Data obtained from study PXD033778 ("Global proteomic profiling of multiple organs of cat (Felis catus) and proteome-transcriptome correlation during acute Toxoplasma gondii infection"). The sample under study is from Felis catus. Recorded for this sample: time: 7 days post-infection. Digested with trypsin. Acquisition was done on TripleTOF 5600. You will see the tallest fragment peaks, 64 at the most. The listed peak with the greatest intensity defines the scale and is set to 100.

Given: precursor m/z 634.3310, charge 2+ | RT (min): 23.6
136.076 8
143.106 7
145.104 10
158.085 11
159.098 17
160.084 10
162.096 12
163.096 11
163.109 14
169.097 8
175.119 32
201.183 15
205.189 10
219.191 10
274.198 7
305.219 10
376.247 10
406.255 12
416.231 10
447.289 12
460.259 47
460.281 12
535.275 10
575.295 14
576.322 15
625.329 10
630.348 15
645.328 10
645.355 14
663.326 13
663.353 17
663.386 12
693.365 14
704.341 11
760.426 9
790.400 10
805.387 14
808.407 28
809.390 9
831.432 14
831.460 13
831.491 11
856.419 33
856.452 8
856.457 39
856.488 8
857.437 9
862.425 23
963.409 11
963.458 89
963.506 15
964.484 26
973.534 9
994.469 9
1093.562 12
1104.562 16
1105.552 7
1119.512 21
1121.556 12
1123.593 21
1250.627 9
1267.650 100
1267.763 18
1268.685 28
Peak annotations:
- y1, 175.119
- b1, 406.255
- y3, 460.259
- y4, 575.295
- precursor-H2O++, 625.329
- b4, 693.365
- y5, 704.341
- b5-H2O, 790.400
- y6, 805.387
- b5, 808.407
- b6, 994.469
- b7, 1093.562
Call: (itraq8)-TGTEDWVR (99%)
Mods: an iTRAQ 8-plex tag on the N-terminus | Chemical formula: C48[13C]7H86N15[15N]O18 | Matched intensity: 20% | Bonds covered: 7 of 7 | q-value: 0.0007 | Protein match: Titin (TTN, A0ABI8A553) | Stretches of unproven order: none